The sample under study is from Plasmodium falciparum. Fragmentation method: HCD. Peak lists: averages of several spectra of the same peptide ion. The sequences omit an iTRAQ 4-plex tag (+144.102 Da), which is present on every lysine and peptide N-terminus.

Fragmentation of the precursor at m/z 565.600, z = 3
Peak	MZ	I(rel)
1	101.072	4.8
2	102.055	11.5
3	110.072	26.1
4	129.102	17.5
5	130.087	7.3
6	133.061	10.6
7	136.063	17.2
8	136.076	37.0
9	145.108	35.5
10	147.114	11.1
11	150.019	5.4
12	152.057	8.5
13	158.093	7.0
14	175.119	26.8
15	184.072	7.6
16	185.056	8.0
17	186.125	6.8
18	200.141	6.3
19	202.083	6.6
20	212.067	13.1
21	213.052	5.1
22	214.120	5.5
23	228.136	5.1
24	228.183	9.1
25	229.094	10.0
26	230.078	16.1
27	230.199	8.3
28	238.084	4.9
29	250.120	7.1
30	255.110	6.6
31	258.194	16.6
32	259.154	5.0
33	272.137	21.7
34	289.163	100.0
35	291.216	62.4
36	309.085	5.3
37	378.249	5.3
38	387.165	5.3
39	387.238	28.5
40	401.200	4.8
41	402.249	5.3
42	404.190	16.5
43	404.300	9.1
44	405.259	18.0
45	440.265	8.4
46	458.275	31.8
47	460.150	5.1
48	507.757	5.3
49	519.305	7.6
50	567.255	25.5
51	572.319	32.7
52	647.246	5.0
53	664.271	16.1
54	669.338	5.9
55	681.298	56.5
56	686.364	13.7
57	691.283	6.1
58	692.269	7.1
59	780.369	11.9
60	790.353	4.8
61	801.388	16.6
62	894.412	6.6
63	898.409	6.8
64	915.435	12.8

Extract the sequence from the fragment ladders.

A precursor at m/z 565.600 with charge 3+ means a neutral mass of 1693.778 Da.

In the y series, reading runs from the C-terminus and begins at water plus a proton (19.018):
y1 175.119: +156.101 = R
y2 289.163: +114.044 = N
y3 404.190: +115.027 = D
y4 567.255: +163.065 = Y
y5 681.298: +114.043 = N
y6 780.369: +99.071 = V
y7 894.412: +114.043 = N
Beyond the last y ion, up to the whole peptide (MH+): 800.37 = residues left unassigned

b series | from N-terminus | start H+ (1.007):
b1 258.194: +257.187 = L/I with the terminal +144.10
b2 387.238: +129.044 = E
b3 458.275: +71.037 = A
b4 572.319: +114.044 = N
b5 686.364: +114.045 = N
b6 801.388: +115.024 = D
b7 915.435: +114.047 = N

Match = IEANNDNVNYDNR, mass (calc.) = 1693.778 Da. These steps cannot tell L from I.

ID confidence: confident, 99%
Peak labels:
102.055 immonium E
136.076 immonium Y
145.108 tag ion
158.093 y1-17
175.119 y1
186.125 internal NV-28
202.083 internal ND-28
214.120 internal NV
229.094 internal NN
230.078 internal ND
230.199 a1
258.194 b1
272.137 y2-17
289.163 y2
387.165 y3-17
387.238 b2
404.190 y3
440.265 b3-18
458.275 b3
567.255 y4
572.319 b4
664.271 y5-17
669.338 b5-17
681.298 y5
686.364 b5
780.369 y6
801.388 b6
894.412 y7
898.409 b7-17
915.435 b7